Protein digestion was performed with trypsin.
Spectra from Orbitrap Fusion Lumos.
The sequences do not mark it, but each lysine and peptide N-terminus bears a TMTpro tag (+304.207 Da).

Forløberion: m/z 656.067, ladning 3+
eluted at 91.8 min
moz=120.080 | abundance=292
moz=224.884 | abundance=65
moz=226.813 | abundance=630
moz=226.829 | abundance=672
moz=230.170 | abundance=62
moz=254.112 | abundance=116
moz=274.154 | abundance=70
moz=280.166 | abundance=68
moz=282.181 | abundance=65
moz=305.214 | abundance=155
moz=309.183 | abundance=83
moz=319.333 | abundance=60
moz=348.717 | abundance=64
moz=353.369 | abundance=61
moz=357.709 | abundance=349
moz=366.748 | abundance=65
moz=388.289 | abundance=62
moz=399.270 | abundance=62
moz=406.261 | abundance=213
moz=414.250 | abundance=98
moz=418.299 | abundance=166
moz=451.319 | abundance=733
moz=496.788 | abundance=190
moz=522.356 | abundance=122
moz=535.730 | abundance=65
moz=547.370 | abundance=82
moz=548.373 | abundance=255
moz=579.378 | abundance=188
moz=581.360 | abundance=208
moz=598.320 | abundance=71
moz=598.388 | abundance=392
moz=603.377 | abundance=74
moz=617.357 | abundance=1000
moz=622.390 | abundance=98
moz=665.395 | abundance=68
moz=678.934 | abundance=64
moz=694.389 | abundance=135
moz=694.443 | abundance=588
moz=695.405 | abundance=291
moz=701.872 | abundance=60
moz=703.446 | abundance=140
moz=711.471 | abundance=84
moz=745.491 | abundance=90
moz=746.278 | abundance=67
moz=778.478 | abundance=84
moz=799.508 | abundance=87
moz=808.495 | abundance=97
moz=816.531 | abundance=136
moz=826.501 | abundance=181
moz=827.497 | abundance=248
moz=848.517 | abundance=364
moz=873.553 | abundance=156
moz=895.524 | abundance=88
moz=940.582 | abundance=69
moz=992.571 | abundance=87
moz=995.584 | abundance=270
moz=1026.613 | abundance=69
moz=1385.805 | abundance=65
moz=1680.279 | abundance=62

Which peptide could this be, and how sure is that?
TPNPLISLDLFK
Confidence: near certain, 99%

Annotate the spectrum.
120.080 (immonium F), 305.214 (intact tag), 406.261 (b1), 451.319 (y1), 581.360 (y2-NH3), 598.388 (y2), 617.357 (b3), 694.443 (y3-NH3), 711.471 (y3), 808.495 (y4-H2O), 826.501 (y4), 827.497 (b5), 940.582 (b6), 1026.613 (y6)

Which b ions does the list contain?
b1, b3, b5 and b6.

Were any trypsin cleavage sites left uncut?
Missed cleavages: none.

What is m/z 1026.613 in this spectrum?
The identity of the m/z 1026.613 peak is y6: the last 6 residues (SLDLFK), charge 1+.